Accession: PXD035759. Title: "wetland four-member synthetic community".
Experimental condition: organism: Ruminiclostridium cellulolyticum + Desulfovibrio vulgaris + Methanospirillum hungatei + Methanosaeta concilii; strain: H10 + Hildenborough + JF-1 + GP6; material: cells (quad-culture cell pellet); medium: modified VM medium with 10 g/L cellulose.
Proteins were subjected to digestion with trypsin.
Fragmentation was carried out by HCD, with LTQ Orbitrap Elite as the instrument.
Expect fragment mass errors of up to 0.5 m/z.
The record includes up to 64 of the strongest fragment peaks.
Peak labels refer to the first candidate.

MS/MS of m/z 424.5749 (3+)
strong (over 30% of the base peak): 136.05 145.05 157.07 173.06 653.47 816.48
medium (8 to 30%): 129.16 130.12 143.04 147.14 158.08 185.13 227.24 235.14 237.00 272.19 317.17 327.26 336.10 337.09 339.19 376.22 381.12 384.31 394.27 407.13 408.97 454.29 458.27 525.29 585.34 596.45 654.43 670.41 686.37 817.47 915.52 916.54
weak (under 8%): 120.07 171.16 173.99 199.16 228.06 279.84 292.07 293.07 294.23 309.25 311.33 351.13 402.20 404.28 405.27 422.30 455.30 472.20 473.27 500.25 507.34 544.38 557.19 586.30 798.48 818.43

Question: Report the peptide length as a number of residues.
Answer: Its length is 13 residues.

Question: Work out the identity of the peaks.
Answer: a2 = 157.07 | y7 = 653.47 | y8 = 816.48 | imm Y = 136.05 | y8 isotope = 817.47 | b2 = 185.13 | y8(2+) = 408.97 | y9 = 915.52 | y4 = 454.29 | y7 isotope = 654.43 | y1-H2O = 129.16 | y9(2+) = 458.27 | y5 = 525.29 | y6 = 596.45 | y1 = 147.14 | y9 isotope = 916.54 | y3 = 317.17 | y7(2+) = 327.26 | y4 isotope = 455.30 | y11(2+) = 544.38

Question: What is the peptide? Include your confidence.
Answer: AITAVYGAAHGIK
ID confidence: 99%
Also possible: n/a

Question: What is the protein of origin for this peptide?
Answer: Pyrophosphate--fructose 6-phosphate 1-phosphotransferase (pfp, B8I4R1, Ruminiclostridium cellulolyticum), residues 36 to 48.